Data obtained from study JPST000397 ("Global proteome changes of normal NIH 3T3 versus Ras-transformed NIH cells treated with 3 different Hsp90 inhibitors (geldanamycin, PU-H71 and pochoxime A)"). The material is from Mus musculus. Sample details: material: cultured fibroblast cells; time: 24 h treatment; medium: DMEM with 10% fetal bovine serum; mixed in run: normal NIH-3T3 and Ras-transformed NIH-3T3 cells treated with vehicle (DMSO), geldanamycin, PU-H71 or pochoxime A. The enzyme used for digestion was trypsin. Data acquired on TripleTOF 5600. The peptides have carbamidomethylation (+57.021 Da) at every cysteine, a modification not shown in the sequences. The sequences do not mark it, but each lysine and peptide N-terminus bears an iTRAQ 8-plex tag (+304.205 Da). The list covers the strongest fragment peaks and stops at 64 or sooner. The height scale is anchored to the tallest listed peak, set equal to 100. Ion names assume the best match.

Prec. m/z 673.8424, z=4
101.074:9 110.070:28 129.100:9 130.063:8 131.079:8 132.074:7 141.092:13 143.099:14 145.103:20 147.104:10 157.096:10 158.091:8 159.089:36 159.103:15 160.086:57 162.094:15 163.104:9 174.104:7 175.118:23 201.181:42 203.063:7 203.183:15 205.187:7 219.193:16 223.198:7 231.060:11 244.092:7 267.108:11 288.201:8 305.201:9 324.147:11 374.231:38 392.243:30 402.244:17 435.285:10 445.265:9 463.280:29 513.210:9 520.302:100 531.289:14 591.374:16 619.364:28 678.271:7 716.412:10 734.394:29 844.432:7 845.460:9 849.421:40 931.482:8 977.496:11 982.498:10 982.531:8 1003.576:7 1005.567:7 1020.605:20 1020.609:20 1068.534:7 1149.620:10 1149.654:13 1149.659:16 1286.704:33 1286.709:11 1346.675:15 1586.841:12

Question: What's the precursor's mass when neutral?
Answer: M = (m/z − 1.00728) × 4 = 2691.340 Da.

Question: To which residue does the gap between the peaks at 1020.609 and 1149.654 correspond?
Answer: Difference 129.045, in line with glutamate (E) (residue mass 129.043).

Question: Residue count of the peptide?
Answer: Peptide length = 18 residues.

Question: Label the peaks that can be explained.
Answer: 175.118 (y1 +R), 288.201 (y2 +I), 402.244 (y3 +N), 531.289 (y4 +E), 1020.609 (y6 +GK), 1149.654 (y7 +E), 1286.709 (y8 +H), 1586.841 (y10 +NW), 392.243 (b1 +S), 463.280 (b2 +A), 520.302 (b3 +G), 619.364 (b4 +V), 734.394 (b5 +D), 849.421 (b6 +D), 977.496 (b7 +Q), 158.091 (y1-NH3), 1003.576 (y6-NH3), 445.265 (b2-H2O), 435.285 (a2), 591.374 (a4), 1346.675 (p++), 129.100 (internal-GV-CO), 157.096 (internal-GV), 231.060 (internal-DD), 244.092 (internal-DQ), 267.108 (internal-HE), 110.070 (H immonium), 159.089 (W immonium)

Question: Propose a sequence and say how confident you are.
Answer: SAGVDDQENWHEGKENIR, 99%

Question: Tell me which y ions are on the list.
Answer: y1, y2, y3, y4, y6, y7, y8 and y10.

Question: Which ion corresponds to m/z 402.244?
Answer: mz=402.244; ion=y3; description=the last 3 residues (NIR), charge 1+